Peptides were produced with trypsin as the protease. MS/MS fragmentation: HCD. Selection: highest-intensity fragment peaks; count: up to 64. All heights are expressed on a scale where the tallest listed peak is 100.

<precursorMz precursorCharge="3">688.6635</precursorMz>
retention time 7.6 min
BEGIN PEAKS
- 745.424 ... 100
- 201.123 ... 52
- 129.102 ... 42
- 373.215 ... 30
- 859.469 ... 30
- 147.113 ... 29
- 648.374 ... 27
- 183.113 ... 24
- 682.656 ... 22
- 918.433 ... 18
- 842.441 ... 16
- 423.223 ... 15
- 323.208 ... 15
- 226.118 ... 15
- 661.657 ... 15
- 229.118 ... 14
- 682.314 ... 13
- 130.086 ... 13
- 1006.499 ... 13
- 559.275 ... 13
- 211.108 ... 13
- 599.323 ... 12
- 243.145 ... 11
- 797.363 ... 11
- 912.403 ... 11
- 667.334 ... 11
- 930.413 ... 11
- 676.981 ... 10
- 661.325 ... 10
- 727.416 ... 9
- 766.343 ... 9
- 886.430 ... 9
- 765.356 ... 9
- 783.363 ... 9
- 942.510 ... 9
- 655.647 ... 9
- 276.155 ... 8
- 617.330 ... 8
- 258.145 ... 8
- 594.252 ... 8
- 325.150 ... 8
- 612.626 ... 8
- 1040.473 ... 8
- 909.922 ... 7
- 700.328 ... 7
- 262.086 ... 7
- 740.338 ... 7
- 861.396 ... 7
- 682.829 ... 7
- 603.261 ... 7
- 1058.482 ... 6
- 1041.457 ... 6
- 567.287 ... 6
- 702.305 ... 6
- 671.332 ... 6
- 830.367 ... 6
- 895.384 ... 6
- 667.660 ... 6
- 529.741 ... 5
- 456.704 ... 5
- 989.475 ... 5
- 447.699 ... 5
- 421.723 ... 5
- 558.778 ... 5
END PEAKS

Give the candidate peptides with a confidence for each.
1. EVNKNDTEQM[+15.9949]NPPKFEK [0.99]

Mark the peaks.
745.424 (y6); 201.123 (a2); 129.102 (y1-H2O); 373.215 (y6 2+); 859.469 (y7); 147.113 (y1); 648.374 (y5); 682.656 (precursor-H2O 3+); 918.433 (y15 2+); 842.441 (y7-NH3); 423.223 (y3); 323.208 (internal-PPK); 229.118 (b2); 682.314 (b6-H2O); 130.086 (y1-NH3); 1006.499 (y8); 559.275 (y9-NH3 2+); 211.108 (b2-H2O); 243.145 (internal-NK); 797.363 (y13 2+); 912.403 (b8-H2O); 930.413 (b8); 727.416 (y6-H2O); 886.430 (y15-CH4SO 2+); 783.363 (b7-H2O); 276.155 (y2); 258.145 (y2-H2O); 594.252 (b10-H2O 2+); 325.150 (b3-H2O); 612.626 (y15 3+); 1040.473 (b9-H2O); 909.922 (y15-NH3 2+); 700.328 (b6); 262.086 (internal-M[+15.9949]N); 740.338 (y12 2+); 682.829 (y11 2+); 603.261 (b10 2+); 1058.482 (b9); 1041.457 (b9-NH3); 567.287 (b5-H2O); 529.741 (b9 2+); 456.704 (b8-H2O 2+); 989.475 (y8-NH3); 421.723 (y7-NH3 2+); 558.778 (y9-H2O 2+)